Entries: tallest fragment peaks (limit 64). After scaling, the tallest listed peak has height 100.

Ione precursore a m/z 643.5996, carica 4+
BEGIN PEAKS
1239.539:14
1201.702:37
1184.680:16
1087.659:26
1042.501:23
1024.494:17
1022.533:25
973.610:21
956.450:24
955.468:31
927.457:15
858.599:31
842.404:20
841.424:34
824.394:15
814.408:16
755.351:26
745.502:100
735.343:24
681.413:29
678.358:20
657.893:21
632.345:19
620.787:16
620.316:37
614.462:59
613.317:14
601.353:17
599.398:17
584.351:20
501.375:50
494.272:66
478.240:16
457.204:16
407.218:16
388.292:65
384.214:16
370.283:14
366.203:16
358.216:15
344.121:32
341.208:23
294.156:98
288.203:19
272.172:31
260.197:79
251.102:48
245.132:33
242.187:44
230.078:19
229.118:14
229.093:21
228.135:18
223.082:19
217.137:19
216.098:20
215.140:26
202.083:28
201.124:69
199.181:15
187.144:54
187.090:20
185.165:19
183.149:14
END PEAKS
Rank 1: SIVH[Carbamidomethyl]PSYNSNTLNNDIMLIKLK
How sure: possible
Competing matches: [Carbamidomethyl]-SIVHPSYNSNTLNNDIMLIKLK - unlikely
Neutral mass: 2570.369 Da
Peak labels (top candidate): 745.50 = y6, 294.16 = int VH[Carbamidomethyl], 260.20 = y2, 201.12 = b2, 494.27 = b4, 388.29 = y3, 614.46 = y5, 187.14 = int TL-CO, 501.38 = y4, 251.10 = int SY, 242.19 = y2-H2O, 1201.70 = y10, 841.42 = b7, 245.13 = int IM, 344.12 = int NND, 955.47 = b8, 202.08 = int NS, 215.14 = int TL, 1087.66 = y9, 1042.50 = b9, 229.09 = int NN, 657.89 = y11^2, 973.61 = y8, 678.36 = b6, 216.10 = int NT, 230.08 = int ND, 217.14 = int IM-CO, 228.14 = int LN, 601.35 = y10^2, 1024.49 = b9-H2O, 457.20 = int LNND, 1184.68 = y10-NH3, 620.79 = b11-NH3^2, 478.24 = b8^2, 358.22 = int IML, 229.12 = int DI, 370.28 = y3-H2O

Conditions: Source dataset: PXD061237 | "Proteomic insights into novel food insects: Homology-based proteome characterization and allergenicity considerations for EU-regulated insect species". Conditions of this sample: material: dried whole insect powder. Protease for the digest: trypsin. MS/MS acquired on Q Exactive HF.